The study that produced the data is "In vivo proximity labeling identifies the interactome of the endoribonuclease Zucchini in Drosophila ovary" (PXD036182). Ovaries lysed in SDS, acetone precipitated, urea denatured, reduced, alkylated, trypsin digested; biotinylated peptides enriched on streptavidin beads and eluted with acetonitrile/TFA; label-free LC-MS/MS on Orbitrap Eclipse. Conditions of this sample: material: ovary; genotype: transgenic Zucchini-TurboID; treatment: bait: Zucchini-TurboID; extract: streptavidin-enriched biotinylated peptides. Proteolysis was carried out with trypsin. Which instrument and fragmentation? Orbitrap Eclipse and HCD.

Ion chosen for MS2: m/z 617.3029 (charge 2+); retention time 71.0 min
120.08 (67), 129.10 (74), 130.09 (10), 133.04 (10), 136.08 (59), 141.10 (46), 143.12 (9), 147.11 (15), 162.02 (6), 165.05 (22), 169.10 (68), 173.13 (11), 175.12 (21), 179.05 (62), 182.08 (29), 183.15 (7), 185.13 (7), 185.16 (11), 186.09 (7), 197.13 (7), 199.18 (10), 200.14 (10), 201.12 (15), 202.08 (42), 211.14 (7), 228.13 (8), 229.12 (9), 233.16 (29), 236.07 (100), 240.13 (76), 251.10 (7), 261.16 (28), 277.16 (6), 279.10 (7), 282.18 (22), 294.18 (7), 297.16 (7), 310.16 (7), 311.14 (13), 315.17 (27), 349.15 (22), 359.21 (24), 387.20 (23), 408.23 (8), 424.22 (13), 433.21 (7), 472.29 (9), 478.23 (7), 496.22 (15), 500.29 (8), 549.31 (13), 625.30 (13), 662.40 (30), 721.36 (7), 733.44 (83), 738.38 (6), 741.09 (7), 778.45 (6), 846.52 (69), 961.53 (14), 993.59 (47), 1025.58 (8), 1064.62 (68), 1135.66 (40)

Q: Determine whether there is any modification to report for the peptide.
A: Yes: carbamidomethylation on C10.

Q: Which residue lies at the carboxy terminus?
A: C (cysteine).

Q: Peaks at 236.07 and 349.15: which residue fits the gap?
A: The residue matching the gap of 113.08 is leucine or isoleucine (L/I), residue mass 113.08.

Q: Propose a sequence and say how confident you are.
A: SNIYFIFLGC[+57.0215]
Chance of being right: 0.99

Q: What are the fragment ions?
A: F immonium at 120.08, C(cam) immonium at 133.04, Y immonium at 136.08, y1 at 179.05, b2 at 202.08, y2 at 236.07, b3-18 at 297.16, b3 at 315.17, y3 at 349.15, FIF internal at 408.23, IYF internal at 424.22, b4 at 478.23, y4 at 496.22, b5 at 625.30, b6-17 at 721.36, b6 at 738.38

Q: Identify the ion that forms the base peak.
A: m/z 236.07 corresponds to y2, i.e. the last 2 residues (GC), charge 1+.